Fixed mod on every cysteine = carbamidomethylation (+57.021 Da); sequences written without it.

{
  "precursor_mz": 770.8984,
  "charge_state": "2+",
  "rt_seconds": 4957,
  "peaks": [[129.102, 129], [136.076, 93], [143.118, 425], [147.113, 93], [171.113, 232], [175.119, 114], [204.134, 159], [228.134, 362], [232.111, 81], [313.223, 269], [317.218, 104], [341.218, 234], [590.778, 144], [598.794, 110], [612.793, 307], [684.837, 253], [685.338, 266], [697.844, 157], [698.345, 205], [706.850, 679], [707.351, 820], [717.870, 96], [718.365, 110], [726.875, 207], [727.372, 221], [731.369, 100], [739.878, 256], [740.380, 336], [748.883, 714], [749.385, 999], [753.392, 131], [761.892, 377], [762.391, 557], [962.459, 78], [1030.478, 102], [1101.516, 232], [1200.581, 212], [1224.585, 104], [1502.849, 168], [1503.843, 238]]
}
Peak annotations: y1 at 147.113 | y2 at 204.134 | y3 at 317.218 | y10 at 1030.478 | y11 at 1101.516 | y12 at 1200.581 | b2 at 171.113 | b3 at 228.134 | b4 at 341.218 | b13 at 1224.585 | y1-H2O at 129.102 | a2 at 143.118 | a4 at 313.223 | parent-H2O++ at 761.892 | parent-NH3++ at 762.391
Shortlist:
#1 AVGIVATTGVSTEIGK and a calcium ion in place of two protons (+37.947 Da), position not fixed by the fragments - 90%
From protein: Sarcoplasmic/endoplasmic reticulum calcium ATPase 1 (Atp2a1, Q8R429) | Location: 219-234

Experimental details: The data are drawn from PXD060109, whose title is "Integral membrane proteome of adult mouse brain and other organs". The sample was taken from Mus musculus. Conditions of this sample: genotype: wild type; material: skeletal muscle; extract: integral membrane fraction (carbonate-extracted); time: adult. Digest: trypsin.